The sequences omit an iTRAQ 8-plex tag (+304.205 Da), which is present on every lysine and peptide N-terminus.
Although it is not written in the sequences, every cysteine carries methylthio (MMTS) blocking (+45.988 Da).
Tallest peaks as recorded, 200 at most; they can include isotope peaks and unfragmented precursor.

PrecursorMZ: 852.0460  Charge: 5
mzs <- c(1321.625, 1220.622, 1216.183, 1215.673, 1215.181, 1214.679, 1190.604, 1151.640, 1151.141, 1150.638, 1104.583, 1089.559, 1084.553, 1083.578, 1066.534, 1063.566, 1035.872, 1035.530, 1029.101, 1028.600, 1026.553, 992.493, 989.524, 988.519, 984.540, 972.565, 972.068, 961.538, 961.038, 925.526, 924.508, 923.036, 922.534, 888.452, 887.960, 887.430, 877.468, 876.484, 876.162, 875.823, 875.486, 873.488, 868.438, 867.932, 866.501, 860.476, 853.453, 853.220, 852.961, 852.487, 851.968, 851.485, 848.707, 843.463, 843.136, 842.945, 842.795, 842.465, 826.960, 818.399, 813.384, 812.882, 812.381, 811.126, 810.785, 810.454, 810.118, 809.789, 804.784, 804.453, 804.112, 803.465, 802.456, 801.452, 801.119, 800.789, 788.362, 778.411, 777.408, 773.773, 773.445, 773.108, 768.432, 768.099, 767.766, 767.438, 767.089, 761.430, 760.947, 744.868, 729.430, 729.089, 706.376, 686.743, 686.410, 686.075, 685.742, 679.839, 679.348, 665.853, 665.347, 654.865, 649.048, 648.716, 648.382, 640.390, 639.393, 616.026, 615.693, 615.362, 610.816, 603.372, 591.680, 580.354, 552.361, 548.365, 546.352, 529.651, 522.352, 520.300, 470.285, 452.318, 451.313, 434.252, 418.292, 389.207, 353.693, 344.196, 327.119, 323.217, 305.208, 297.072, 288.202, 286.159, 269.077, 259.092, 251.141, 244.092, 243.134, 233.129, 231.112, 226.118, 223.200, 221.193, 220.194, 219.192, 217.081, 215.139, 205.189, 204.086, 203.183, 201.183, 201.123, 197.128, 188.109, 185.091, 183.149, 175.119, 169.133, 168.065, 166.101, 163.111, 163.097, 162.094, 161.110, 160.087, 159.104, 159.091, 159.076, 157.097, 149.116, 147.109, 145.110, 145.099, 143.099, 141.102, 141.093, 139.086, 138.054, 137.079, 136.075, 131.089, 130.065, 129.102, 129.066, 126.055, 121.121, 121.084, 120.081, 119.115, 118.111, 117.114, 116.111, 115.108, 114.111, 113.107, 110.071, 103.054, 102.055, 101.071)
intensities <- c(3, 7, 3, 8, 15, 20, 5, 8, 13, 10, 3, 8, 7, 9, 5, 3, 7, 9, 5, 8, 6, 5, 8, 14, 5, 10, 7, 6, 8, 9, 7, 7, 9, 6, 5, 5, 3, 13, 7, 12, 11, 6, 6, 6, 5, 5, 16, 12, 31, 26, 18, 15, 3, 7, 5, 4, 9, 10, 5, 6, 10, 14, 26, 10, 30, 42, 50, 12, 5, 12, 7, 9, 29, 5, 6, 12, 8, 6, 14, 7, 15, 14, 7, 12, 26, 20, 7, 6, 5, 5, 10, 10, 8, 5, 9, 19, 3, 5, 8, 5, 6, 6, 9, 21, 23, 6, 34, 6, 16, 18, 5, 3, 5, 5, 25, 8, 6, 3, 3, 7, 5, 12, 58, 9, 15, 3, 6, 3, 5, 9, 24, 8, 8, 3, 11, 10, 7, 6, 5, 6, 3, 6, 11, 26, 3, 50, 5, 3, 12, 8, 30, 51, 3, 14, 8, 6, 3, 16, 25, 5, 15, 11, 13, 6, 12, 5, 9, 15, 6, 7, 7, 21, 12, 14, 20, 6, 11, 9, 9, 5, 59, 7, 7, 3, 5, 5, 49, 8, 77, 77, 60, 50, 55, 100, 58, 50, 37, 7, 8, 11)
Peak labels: 451.313 = y(1)+; 552.361 = y(2)+; 639.393 = y(3)+; 802.456 = y(4)+; 873.488 = y(5)+; 470.285 = b(3)++; 529.651 = b(6)+++; 591.680 = b(7)+++; 922.534 = b(8)++; 615.362 = b(8)+++; 972.068 = b(9)++; 648.382 = b(9)+++; 1028.600 = b(10)++; 686.075 = b(10)+++; 729.089 = b(11)+++; 1150.638 = b(12)++; 767.438 = b(12)+++; 1214.679 = b(13)++; 810.118 = b(13)+++; 842.465 = b(14)+++; 875.486 = b(15)+++; 924.508 = b(16)+++; 344.196 = int. PVF; 101.071 = immonium Q; 102.055 = immonium E; 136.075 = immonium Y; 159.091 = immonium W; 305.208 = cleaved tag; 113.107 = reporter ion; 114.111 = reporter ion; 115.108 = reporter ion; 116.111 = reporter ion; 117.114 = reporter ion; 118.111 = reporter ion; 119.115 = reporter ion; 121.121 = reporter ion; 137.079 = immonium Y 13C; 452.318 = y(1)+ 13C; 615.693 = b(8)+++ 13C; 616.026 = b(8)+++ 13C2; 648.716 = b(9)+++ 13C; 649.048 = b(9)+++ 13C2; 686.410 = b(10)+++ 13C; 686.743 = b(10)+++ 13C2; 729.430 = b(11)+++ 13C; 767.766 = b(12)+++ 13C; 768.099 = b(12)+++ 13C2; 768.432 = b(12)+++ 13C3; 803.465 = y(4)+ 13C; 810.454 = b(13)+++ 13C; 810.785 = b(13)+++ 13C2; 811.126 = b(13)+++ 13C3; 842.795 = b(14)+++ 13C; 843.136 = b(14)+++ 13C2; 843.463 = b(14)+++ 13C3; 875.823 = b(15)+++ 13C; 876.162 = b(15)+++ 13C2; 923.036 = b(8)++ 13C; 972.565 = b(9)++ 13C; 1029.101 = b(10)++ 13C; 1151.141 = b(12)++ 13C; 1151.640 = b(12)++ 13C2; 1215.181 = b(13)++ 13C; 1215.673 = b(13)++ 13C2; 1216.183 = b(13)++ 13C3
Peptide call: SKDKSQWAVIEDQPVFCFTTNAYSTK - 90%
Elemental formula: C163[13C]28H299N45[15N]4O55S2 | Theoretical neutral mass: 4255.2368 Da | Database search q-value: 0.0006 | Precursor neutral mass: 4255.194 Da

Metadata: The sample under study is from Trichinella pseudospiralis. Sample conditions: material: excretory-secretory products of muscle larvae; time: muscle larva stage; isolates mixed: USA, Australia, Russia (2 channels each). Digest: trypsin. The measurements were made on Q Exactive.